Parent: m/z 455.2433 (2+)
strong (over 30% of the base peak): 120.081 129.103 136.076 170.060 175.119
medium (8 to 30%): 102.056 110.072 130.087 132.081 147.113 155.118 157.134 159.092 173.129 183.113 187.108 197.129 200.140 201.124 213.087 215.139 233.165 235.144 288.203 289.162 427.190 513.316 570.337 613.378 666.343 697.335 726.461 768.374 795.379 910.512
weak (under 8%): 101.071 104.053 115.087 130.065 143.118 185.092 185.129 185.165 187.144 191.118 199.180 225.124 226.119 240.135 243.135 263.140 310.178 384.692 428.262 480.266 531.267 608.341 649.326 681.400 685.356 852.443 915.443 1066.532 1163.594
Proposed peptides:
1. (-17.03)-QLDGPQLR [probable]
Theoretical neutral mass: 908.4716 Da | Precursor mass error: +0.5 ppm | Bond coverage: 5 of 7 | Source protein: NOT1 (Tb10.70.6450, Q38C90) | Residues: 1788-1795 | Species: Trypanosoma brucei | Neutral mass: 908.472 Da
Labelled peaks:
immonium Q: 101.071
y(1)+: 175.119
a(2)+: 197.129
b(2)+: 225.124
y(2)+: 288.203
y(4)+: 513.316
y(5)+: 570.337

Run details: The analysed material came from Trypanosoma brucei. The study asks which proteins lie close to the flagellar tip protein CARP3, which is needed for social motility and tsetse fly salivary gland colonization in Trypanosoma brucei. Sample conditions: material: cells; time: bloodstream form. The peptides come from proteins digested with trypsin. Mass spectrometer: Q Exactive. Fragment peaks have been charge-reduced to 1+ wherever their charge could be determined.